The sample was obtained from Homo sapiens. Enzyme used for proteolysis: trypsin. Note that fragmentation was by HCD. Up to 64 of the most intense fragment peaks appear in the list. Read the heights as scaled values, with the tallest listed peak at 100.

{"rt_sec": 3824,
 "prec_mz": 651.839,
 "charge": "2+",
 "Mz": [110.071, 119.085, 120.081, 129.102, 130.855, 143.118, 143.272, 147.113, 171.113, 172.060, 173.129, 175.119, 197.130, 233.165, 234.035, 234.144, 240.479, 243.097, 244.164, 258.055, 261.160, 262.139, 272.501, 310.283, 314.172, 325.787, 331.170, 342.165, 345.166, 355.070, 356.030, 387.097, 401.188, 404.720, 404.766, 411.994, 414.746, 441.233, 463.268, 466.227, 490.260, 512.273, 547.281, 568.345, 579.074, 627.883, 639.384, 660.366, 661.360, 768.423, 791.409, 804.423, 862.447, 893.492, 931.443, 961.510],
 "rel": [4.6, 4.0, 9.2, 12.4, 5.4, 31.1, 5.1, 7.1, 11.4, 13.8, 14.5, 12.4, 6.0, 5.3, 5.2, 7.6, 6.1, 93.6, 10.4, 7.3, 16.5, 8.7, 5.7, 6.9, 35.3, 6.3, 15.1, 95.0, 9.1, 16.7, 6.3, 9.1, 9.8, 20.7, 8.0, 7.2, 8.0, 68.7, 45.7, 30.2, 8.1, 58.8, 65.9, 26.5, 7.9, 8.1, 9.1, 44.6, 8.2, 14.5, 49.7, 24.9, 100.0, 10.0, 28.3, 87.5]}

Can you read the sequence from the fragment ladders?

Precursor at m/z 651.839 and 2+, hence neutral mass 1301.663 Da.

y ladder (C-terminus first), start = water + proton (19.018):
y1 175.119: +156.101 = R
y ion 490.260: +315.141 = a gap that fits E + W (order open)
y ion 547.281: +57.021 = G
y ion 660.366: +113.085 = L/I
y ion 791.409: +131.043 = M
y ion 862.447: +71.038 = A
y ion 961.510: +99.063 = V
From the last y ion to the whole peptide (MH+): 341.16 = an unread stretch

b series, N-terminal residue first, counted from a proton (1.007):
b ion 172.060: +171.053 = a gap that fits G + N (order open)
b ion 243.097: +71.037 = A
b ion 342.165: +99.068 = V
b ion 441.233: +99.068 = V
b ion 512.273: +71.040 = A

So far the sequence reads [171.053]AVVAMLG[315.141]R, with masses in place of the unread parts. L = Leu or Ile.

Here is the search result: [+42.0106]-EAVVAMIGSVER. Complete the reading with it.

[+42.0106]-E accounts for the 171.053 gap (calc. 171.053).
SVE accounts for the 315.141 gap (calc. 315.143).
Peptide mass: 1301.665 Da (calculated).

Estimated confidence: firm, 99%
Ions assigned: internal-AV-28 (143.12); internal-AV (171.11); b1 (172.06); y1 (175.12); b2 (243.10); a3 (314.17); b3 (342.17); b4 (441.23); y4 (490.26); b5 (512.27); y5 (547.28); y6 (660.37); y7 (791.41); y8 (862.45); y9 (961.51)